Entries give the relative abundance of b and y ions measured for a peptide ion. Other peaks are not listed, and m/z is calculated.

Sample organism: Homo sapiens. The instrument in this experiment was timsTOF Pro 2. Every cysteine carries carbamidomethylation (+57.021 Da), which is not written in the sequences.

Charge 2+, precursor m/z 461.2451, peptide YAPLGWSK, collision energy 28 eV
BEGIN PEAKS
(235.108; 230) <b2>
(477.246; 999) <y4>
(590.330; 809) <y5>
(687.382; 320) <y6>
(758.420; 300) <y7>
END PEAKS

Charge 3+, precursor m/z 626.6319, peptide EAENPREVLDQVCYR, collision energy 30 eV
BEGIN PEAKS
(201.087; 467) <b2>
(338.182; 137) <y2>
(498.213; 651) <y3>
(519.764; 825) <b9 2+>
(597.281; 596) <y4>
(641.307; 321) <b11 2+>
(690.841; 614) <b12 2+>
(717.862; 623) <y11 2+>
(725.340; 358) <y5>
(774.883; 578) <y12 2+>
(826.369; 330) <b7>
(839.404; 999) <y13 2+>
(840.367; 926) <y6>
(874.923; 559) <y14 2+>
(925.437; 119) <b8>
(953.451; 92) <y7>
(1038.521; 128) <b9>
(1153.548; 202) <b10>
END PEAKS

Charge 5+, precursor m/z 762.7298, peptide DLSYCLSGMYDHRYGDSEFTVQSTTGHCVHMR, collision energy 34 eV
BEGIN PEAKS
(229.118; 51) <b2>
(306.159; 172) <y2>
(316.150; 304) <b3>
(351.662; 451) <y5 2+>
(420.192; 51) <y6 2+>
(443.218; 330) <y3>
(448.703; 167) <y7 2+>
(499.226; 355) <y8 2+>
(542.287; 411) <y4>
(549.750; 183) <y9 2+>
(593.266; 999) <y10 2+>
(657.296; 999) <y11 2+>
(702.317; 426) <y5>
(706.830; 264) <y12 2+>
(757.354; 172) <y13 2+>
(839.376; 279) <y6>
(881.372; 208) <b14 2+>
(896.382; 502) <b8>
(896.398; 51) <y7>
(938.925; 441) <y16 2+>
(997.445; 61) <y8>
(1098.493; 198) <y9>
(1106.481; 446) <y19 2+>
(1185.525; 345) <y10>
(1190.486; 51) <b10>
(1199.491; 51) <b20 2+>
(1486.129; 233) <b26 2+>
END PEAKS

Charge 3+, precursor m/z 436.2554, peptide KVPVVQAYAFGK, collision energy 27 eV
BEGIN PEAKS
(351.203; 999) <y3>
(422.240; 534) <y4>
(424.292; 247) <b4>
(523.360; 99) <b5>
(585.303; 752) <y5>
(651.419; 722) <b6>
(656.340; 109) <y6>
END PEAKS

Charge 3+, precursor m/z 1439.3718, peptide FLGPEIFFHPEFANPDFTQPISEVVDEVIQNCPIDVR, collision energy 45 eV
BEGIN PEAKS
(274.187; 537) <y2>
(389.214; 835) <y3>
(544.277; 835) <b5>
(599.351; 671) <y5>
(657.361; 999) <b6>
(759.382; 403) <y6>
(873.425; 313) <y7>
(936.462; 209) <y16 2+>
(1001.483; 418) <y8>
(1114.567; 432) <y9>
(1118.031; 194) <b19 2+>
(1213.636; 164) <y10>
(1223.099; 999) <b21 2+>
(1335.658; 373) <y23 2+>
(1430.205; 745) <b25 2+>
(1457.705; 447) <y12>
(1487.719; 343) <b26 2+>
(1532.757; 567) <b13>
(1552.240; 149) <b27 2+>
(1556.774; 164) <y13>
(1601.774; 209) <b28 2+>
(1646.800; 343) <b14>
(1658.316; 149) <b29 2+>
END PEAKS

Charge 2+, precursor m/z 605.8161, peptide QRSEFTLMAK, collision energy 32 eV
BEGIN PEAKS
(349.190; 790) <y3>
(462.274; 177) <y4>
(501.242; 435) <b4>
(648.310; 660) <b5>
(710.391; 709) <y6>
(749.358; 886) <b6>
(862.442; 838) <b7>
(993.482; 999) <b8>
(1064.519; 403) <b9>
END PEAKS

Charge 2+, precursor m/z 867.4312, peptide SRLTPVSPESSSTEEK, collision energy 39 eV
BEGIN PEAKS
(276.155; 174) <y2>
(458.272; 999) <b4>
(506.246; 602) <y4>
(593.278; 872) <y5>
(654.393; 333) <b6>
(741.425; 555) <b7>
(993.437; 380) <y9>
(1054.553; 159) <b10>
(1080.469; 777) <y10>
(1141.585; 349) <b11>
(1276.590; 159) <y12>
(1329.664; 412) <b13>
(1377.638; 159) <y13>
(1458.707; 491) <b14>
(1490.722; 650) <y14>
(1587.750; 174) <b15>
END PEAKS

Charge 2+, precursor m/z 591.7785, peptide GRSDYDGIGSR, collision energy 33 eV
BEGIN PEAKS
(214.130; 345) <b2>
(301.162; 286) <b3>
(416.189; 245) <b4>
(489.278; 999) <y5>
(579.252; 374) <b5>
(604.305; 275) <y6>
(694.279; 876) <b6>
(751.301; 333) <b7>
(767.368; 205) <y7>
(864.385; 134) <b8>
(882.395; 64) <y8>
(921.406; 286) <b9>
(969.427; 205) <y9>
END PEAKS

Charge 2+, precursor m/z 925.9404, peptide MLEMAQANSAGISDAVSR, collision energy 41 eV
BEGIN PEAKS
(374.174; 910) <b3>
(505.215; 418) <b4>
(547.283; 477) <y5>
(576.252; 552) <b5>
(634.315; 999) <y6>
(775.348; 701) <b7>
(804.421; 462) <y8>
(875.458; 581) <y9>
(889.391; 328) <b8>
(962.490; 686) <y10>
(1076.533; 477) <y11>
(1104.481; 149) <b11>
(1147.570; 552) <y12>
(1275.629; 343) <y13>
(1346.666; 164) <y14>
END PEAKS